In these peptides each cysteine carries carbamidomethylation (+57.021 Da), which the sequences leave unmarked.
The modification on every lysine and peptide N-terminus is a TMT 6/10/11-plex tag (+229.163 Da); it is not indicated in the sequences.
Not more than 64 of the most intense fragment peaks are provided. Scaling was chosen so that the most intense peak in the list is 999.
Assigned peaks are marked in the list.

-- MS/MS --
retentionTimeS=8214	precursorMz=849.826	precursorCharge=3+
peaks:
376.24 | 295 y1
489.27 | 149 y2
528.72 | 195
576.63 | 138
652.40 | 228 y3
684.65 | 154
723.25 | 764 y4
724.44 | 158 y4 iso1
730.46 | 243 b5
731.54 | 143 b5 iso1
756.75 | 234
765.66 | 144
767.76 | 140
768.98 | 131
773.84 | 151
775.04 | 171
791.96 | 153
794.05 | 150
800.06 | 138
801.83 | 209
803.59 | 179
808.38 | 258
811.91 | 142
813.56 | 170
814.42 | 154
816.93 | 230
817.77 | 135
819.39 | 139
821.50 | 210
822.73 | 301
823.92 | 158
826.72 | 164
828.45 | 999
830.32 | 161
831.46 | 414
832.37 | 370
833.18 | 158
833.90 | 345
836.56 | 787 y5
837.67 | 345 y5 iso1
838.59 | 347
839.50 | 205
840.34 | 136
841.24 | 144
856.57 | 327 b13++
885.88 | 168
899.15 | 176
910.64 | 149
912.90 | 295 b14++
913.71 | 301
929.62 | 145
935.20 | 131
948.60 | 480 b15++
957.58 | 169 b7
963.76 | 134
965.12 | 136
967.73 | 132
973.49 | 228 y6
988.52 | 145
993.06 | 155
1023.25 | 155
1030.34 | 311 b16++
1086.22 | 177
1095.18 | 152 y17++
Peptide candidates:
* ESIGNVQVLLEYHIAYLK, 0.99
PTMs: only the fixed ones; Molecular formula: C113[13C]8H193N25[15N]2O32; Monoisotopic mass: 2546.4514 Da; Matched intensity: 34%; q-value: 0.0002; Order not fixed by the main ion series: S2-N5, V6-Q7, V8-Y12

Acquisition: Organism(s): Homo sapiens. Experimental condition: material: cells; health: high grade serous ovarian cancer; extract: acetyl-lysine peptide enrichment (acetylome); multiplexed conditions: cell line pairs (platinum-sensitive and resistant), carboplatin 8 h, 24 h or vehicle, plus bridge channel. Proteins were subjected to digestion with trypsin. Recorded with CID fragmentation (instrument: Orbitrap Fusion). Fragment masses are of low resolution, good to about 0.5 m/z.